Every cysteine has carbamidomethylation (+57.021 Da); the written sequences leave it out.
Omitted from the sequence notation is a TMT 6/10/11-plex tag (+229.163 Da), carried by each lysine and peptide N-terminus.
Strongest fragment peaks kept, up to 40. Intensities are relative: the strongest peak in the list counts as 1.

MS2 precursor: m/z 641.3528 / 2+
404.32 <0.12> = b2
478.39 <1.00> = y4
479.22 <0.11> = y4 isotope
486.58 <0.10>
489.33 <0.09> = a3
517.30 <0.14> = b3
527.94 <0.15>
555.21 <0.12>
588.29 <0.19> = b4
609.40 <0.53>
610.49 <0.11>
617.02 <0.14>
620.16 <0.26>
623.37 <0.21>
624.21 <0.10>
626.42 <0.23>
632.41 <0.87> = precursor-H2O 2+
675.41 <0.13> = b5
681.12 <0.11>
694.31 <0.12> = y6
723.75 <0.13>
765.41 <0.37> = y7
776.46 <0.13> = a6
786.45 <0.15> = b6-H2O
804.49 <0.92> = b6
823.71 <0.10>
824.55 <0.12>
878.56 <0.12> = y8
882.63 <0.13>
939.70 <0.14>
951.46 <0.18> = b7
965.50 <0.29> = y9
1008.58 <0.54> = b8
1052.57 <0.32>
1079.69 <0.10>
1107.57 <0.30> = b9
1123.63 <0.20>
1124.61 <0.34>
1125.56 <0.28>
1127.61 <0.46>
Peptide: SSIASEFGVR (prob. 0.99)
PTMs: only the fixed ones
Elemental formula: C53[13C]4H93N14[15N]O18
Monoisotopic mass: 1280.6928 Da
Intensity explained: 57%
Cleavages seen: 9 of 9
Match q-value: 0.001
Source protein: Protein disulfide-isomerase TMX3 (TMX3, Q96JJ7)
Location: 88-97
Species: Homo sapiens
Neutral mass: 1280.691 Da

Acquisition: Derived from Homo sapiens. Sample conditions: fraction: 2. Protease for the digest: trypsin. The instrument in this experiment was Orbitrap Fusion Lumos; ions were fragmented by CID. Fragment masses are of low resolution, good to about 0.5 m/z.